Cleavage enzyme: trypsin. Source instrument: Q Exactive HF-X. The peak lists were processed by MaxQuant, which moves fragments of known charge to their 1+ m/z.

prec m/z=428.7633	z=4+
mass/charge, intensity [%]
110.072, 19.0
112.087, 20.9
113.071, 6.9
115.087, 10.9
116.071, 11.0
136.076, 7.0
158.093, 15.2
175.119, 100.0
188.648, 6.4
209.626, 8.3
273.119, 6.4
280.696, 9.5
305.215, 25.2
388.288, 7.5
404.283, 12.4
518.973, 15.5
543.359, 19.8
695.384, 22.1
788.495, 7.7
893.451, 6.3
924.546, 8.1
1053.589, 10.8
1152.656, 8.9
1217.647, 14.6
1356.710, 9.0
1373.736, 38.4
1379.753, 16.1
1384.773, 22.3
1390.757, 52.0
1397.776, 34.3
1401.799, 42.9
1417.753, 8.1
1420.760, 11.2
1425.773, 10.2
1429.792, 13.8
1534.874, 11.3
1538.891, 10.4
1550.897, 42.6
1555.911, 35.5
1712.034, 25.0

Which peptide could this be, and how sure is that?
  (+304.21)-VRVETTK(+304.21)DR 99%

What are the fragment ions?
mz,ion
112.087,R-NH3 immonium
158.093,y1-NH3
175.119,y1
273.119,y2-NH3
280.696,b2^2
305.215,intact tag
404.283,b1
543.359,b2-NH3
788.495,b4
924.546,y5
1053.589,y6
1152.656,y7
1712.034,precursor

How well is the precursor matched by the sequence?
A theoretical m/z of 428.7632 puts the error at +0.2 ppm.

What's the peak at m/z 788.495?
The ion b4 accounts for m/z 788.495: the first 4 residues (VRVE), charge 1+.

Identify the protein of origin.
Myosin-binding protein C, cardiac-type (MYBPC3, Q14896), residues 725 to 733.